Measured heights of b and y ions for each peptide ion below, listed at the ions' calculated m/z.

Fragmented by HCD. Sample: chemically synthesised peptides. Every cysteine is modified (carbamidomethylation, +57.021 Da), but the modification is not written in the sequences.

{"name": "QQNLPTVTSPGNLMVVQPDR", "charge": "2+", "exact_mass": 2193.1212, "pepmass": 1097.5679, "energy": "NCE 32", "masses": [175.119,257.124,371.167,387.199,484.251,515.257,614.326,713.394,781.420,844.435,957.519,1225.636,1312.668,1413.715,1710.884], "heights": [290,599,857,820,455,474,296,223,101,276,92,999,486,897,613], "assignment": ["y1+","b2+","b3+","y3+","b4+","y4+","y5+","y6+","b7+","y7+","y8+","y11+","y12+","y13+","y16+"]}

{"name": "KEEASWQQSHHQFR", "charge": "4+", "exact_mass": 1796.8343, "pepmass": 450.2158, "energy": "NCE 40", "masses": [175.119,258.145,294.156,322.187,362.686,387.187,406.202,450.246,458.225,470.231,534.260,545.257,587.305,724.364,731.336,811.396,939.454], "heights": [410,66,176,278,258,127,120,560,140,36,33,260,999,188,37,240,65], "assignment": ["y1+","b2+","y4++","y2+","y5++","b3+","y6++","y3+","b4+","y7++","y8++","b5+","y4+","y5+","b6+","y6+","y7+"]}

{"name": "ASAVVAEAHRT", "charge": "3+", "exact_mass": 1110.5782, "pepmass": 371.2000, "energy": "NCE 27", "masses": [120.066,159.076,207.116,230.114,242.635,276.167,307.156,329.182,342.675,392.209,413.226,428.250,441.743,477.262,484.263,520.778,613.305,684.342,783.411,882.479], "heights": [5,431,24,36,63,87,79,38,410,629,193,21,256,169,394,111,449,999,478,34], "assignment": ["y1+","b2+","y3++","b3+","y4++","y2+","y5++","b4+","y6++","y7++","y3+","b5+","y8++","y9++","y4+","y10++","y5+","y6+","y7+","y8+"]}

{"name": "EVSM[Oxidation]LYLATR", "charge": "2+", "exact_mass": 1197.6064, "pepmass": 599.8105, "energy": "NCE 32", "masses": [175.119,229.118,276.167,316.150,347.204,442.239,460.288,463.186,485.755,576.270,623.351,736.435,883.471,970.503,1069.571], "heights": [113,99,131,30,374,26,592,26,29,15,999,794,91,368,5], "assignment": ["y1+","b2+","y2+","b3+","y3+","y7++","y4+","b4+","y8++","b5+","y5+","y6+","y7+","y8+","y9+"]}

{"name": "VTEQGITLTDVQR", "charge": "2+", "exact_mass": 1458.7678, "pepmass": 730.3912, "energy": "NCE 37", "masses": [175.119,201.123,303.178,330.166,402.246,458.225,515.246,517.273,618.321,729.378,731.405,832.452,945.536,1002.558,1130.616,1259.659,1360.707], "heights": [210,153,76,35,471,13,41,134,330,9,296,999,203,690,154,102,23], "assignment": ["y1+","b2+","y2+","b3+","y3+","b4+","b5+","y4+","y5+","b7+","y6+","y7+","y8+","y9+","y10+","y11+","y12+"]}